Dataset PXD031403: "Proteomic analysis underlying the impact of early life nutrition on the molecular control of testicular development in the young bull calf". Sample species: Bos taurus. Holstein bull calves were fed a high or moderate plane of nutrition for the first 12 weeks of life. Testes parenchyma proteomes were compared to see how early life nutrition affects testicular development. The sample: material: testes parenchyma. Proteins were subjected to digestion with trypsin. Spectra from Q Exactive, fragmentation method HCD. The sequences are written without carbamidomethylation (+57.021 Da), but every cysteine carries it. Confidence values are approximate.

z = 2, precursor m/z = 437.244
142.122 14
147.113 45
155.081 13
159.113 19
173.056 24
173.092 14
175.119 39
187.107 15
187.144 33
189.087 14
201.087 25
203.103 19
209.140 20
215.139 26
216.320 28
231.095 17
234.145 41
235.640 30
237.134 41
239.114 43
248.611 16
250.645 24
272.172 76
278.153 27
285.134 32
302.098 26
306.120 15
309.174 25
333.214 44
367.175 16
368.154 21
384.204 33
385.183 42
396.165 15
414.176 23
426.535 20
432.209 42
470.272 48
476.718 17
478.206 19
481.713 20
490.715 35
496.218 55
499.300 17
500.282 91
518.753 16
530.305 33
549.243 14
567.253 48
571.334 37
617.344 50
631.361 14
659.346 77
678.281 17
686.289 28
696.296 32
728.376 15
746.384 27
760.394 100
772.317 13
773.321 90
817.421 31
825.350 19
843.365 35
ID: ITENLQR (90%); LTENIQR (5%)
Mass alone cannot separate the I and L versions.
Modifications: none | Elemental formula: C36H64N12O13 | Monoisotopic mass: 872.4716 Da | Share of listed intensity explained: 15% | Cleavages seen: 4 of 6 | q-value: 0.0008 | Measured neutral mass: 872.473 Da | Order not shown by the fragments: N4-Q6
Explained peaks (first sequence): 175.119 y(1), 187.144 a(2), 215.139 b(2), 530.305 y(4), 659.346 y(5), 760.394 y(6)
Likely also present: HTEQAEFHVSK/3 at m/z 438.21, with 147.113 y(1), 234.145 y(2), 239.114 b(2), 333.214 y(3), 368.154 b(3), 470.272 y(4), 496.218 b(4), 567.253 b(5), 617.344 y(5), 696.296 b(6), 746.384 y(6), 817.421 y(7), 843.365 b(7)